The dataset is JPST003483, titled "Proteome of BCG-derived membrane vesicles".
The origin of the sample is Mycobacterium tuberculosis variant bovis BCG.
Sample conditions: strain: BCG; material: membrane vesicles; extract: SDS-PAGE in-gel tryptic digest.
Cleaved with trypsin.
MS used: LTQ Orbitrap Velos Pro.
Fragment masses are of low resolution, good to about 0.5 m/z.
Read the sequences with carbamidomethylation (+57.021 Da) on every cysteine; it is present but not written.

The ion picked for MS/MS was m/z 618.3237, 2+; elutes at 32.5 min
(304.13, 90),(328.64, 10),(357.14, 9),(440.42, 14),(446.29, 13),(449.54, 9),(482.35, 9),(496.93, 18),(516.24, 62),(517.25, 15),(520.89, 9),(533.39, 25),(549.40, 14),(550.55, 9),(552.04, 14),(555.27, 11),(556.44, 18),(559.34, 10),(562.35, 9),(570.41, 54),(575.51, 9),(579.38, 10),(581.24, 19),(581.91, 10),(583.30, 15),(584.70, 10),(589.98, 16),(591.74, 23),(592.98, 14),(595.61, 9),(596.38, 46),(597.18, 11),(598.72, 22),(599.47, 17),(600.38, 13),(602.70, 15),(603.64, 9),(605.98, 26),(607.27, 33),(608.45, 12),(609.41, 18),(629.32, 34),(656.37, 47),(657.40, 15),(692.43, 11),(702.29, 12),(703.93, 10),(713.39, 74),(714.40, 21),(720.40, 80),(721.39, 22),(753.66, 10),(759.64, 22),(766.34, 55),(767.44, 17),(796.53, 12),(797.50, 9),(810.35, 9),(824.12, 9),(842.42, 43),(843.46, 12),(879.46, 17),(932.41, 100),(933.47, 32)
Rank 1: GLGEIHLPDER (0.99)
PTMs: none
Theoretical neutral mass: 1234.6306 Da
Error: +1.8 ppm
Matched intensity: 45%
Backbone bonds with an ion: 7 of 10
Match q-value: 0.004
Species: Mycobacterium tuberculosis
Neutral mass: 1234.633 Da
Cleavage: one end was not made by the enzyme
Order not shown by the fragments: G3-E4, P8-D9, E10-R11
Fragment assignments:
(304.13, 90) "y2+",(328.64, 10) "?",(357.14, 9) "b4+",(440.42, 14) "y7++",(446.29, 13) "?",(449.54, 9) "?",(482.35, 9) "?",(496.93, 18) "?",(516.24, 62) "y4+",(517.25, 15) "y4+ M+1",(520.89, 9) "?",(533.39, 25) "y9++",(549.40, 14) "?",(550.55, 9) "?",(552.04, 14) "?",(555.27, 11) "?",(556.44, 18) "?",(559.34, 10) "?",(562.35, 9) "?",(570.41, 54) "?",(575.51, 9) "?",(579.38, 10) "?",(581.24, 19) "?",(581.91, 10) "?",(583.30, 15) "?",(584.70, 10) "?",(589.98, 16) "y10++",(591.74, 23) "?",(592.98, 14) "?",(595.61, 9) "?",(596.38, 46) "?",(597.18, 11) "?",(598.72, 22) "?",(599.47, 17) "?",(600.38, 13) "?",(602.70, 15) "?",(603.64, 9) "?",(605.98, 26) "?",(607.27, 33) "b6+",(608.45, 12) "b6+ M+1",(609.41, 18) "parent-H2O++",(629.32, 34) "y5+",(656.37, 47) "?",(657.40, 15) "?",(692.43, 11) "?",(702.29, 12) "?",(703.93, 10) "?",(713.39, 74) "?",(714.40, 21) "?",(720.40, 80) "b7+",(721.39, 22) "b7+ M+1",(753.66, 10) "?",(759.64, 22) "?",(766.34, 55) "y6+",(767.44, 17) "y6+ M+1",(796.53, 12) "?",(797.50, 9) "?",(810.35, 9) "?",(824.12, 9) "?",(842.42, 43) "?",(843.46, 12) "?",(879.46, 17) "y7+",(932.41, 100) "b9+",(933.47, 32) "b9+ M+1"